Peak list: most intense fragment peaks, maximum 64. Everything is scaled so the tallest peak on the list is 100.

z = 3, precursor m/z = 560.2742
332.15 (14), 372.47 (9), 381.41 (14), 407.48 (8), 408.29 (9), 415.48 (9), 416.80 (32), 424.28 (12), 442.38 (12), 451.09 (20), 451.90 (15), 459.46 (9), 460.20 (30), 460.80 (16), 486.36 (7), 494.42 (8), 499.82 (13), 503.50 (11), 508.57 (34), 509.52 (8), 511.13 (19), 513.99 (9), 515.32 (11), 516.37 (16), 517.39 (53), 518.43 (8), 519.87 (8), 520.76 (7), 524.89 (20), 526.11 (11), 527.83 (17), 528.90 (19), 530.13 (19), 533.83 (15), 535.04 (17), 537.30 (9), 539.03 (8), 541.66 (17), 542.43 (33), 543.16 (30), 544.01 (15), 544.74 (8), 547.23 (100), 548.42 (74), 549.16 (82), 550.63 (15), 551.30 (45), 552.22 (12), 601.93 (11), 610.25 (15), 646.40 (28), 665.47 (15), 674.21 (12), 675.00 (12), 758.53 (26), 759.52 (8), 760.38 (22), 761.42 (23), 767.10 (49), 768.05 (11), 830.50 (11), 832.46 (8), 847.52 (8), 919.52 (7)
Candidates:
1. M[Oxidation]KLNEEASNVSQGQK (0.99)
PTMs: oxidation on M1; Theoretical neutral mass: 1677.7992 Da; Mass error: +0.9 ppm; Explained intensity: 31%; Cleavages seen: 8 of 14; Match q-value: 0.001; Neutral mass: 1677.801 Da
Peaks accounted for:
ion	m/z
y3	332.15
b7(2+)	416.80
y8(2+)	424.28
b4-NH3	486.36
b9(2+)	517.39
y5	547.23
b11(2+)	610.25
y6	646.40
b12(2+)	674.21
y7	760.38
b6	761.42
b14(2+)	767.10
b7	832.46
y8	847.52
b8	919.52

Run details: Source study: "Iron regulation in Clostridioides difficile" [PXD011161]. Species of origin: Clostridioides difficile 050-P50-2011. Sample conditions: material: cells (cytoplasmic proteome); genotype: wild type; treatment: low iron; dose: 0.2 µM iron; time: exponential growth phase; medium: Clostridium difficile minimal medium (CDMM). The digestion used trypsin. Instrument: LTQ Orbitrap Elite; fragmentation: CID. Low-resolution MS/MS; allow 0.5 m/z on fragment masses.